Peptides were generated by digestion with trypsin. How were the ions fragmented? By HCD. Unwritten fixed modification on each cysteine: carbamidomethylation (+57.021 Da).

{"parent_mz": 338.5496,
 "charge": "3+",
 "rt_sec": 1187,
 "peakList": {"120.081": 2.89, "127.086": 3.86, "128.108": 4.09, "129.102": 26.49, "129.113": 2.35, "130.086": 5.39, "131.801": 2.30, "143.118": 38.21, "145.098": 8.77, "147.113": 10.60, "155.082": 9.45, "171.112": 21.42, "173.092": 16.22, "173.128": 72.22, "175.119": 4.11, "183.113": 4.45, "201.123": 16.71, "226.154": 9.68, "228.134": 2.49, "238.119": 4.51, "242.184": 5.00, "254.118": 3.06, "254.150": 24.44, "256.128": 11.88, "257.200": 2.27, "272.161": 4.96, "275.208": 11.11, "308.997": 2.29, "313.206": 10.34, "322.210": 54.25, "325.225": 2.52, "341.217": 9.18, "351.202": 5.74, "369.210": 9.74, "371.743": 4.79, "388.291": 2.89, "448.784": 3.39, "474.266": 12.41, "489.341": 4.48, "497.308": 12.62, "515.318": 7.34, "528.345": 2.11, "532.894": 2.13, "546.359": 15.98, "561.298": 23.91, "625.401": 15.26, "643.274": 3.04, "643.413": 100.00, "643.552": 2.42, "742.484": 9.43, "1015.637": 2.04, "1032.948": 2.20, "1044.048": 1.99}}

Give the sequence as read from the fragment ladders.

Precursor at m/z 338.5496 and 3+, hence neutral mass 1012.627 Da.

The y ladder begins at 19.018 (water plus a proton) and is read from the C-terminus:
y1 147.113: +128.095 = K
y2 275.208: +128.095 = K
y3 388.291: +113.083 = L/I
y4 489.341: +101.050 = T
y5 546.359: +57.018 = G
y6 643.413: +97.054 = P
y7 742.484: +99.071 = V
Difference between MH+ and the last y ion: 271.15 = a gap (residues unknown)

b series, read from the N-terminus, beginning at a proton (1.007):
b2 171.112: +170.105 = a gap that fits A + V, or G + L/I (order open)
b3 272.161: +101.049 = T

That gives [gap 170.105]TVPGTLKK; these steps do not settle the rest. L is written for L/I.

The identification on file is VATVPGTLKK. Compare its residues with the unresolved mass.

Gap 170.105 -> VA (170.106)
Whole peptide: calculated 1012.628 Da, measured 1012.627.

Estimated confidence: secure
Marked peaks:
147.11: y(1)
275.21: y(2)
388.29: y(3)
489.34: y(4)
546.36: y(5)
643.41: y(6)
322.21: y(6)²⁺
742.48: y(7)
371.74: y(7)²⁺
171.11: b(2)
272.16: b(3)
129.10: y(1)-H2O
130.09: y(1)-NH3
528.35: y(5)-H2O
625.40: y(6)-H2O
313.21: y(6)-H2O²⁺
448.78: y(9)-H2O²⁺
254.15: b(3)-H2O
143.12: a(2)
127.09: internal-PG-CO
145.10: internal-AT-CO
155.08: internal-PG
173.09: internal-AT
173.13: internal-TV-CO
183.11: internal-TV-H2O
201.12: internal-TV
238.12: internal-PGT-H2O
242.18: internal-LK
256.13: internal-PGT
497.31: internal-PGTLK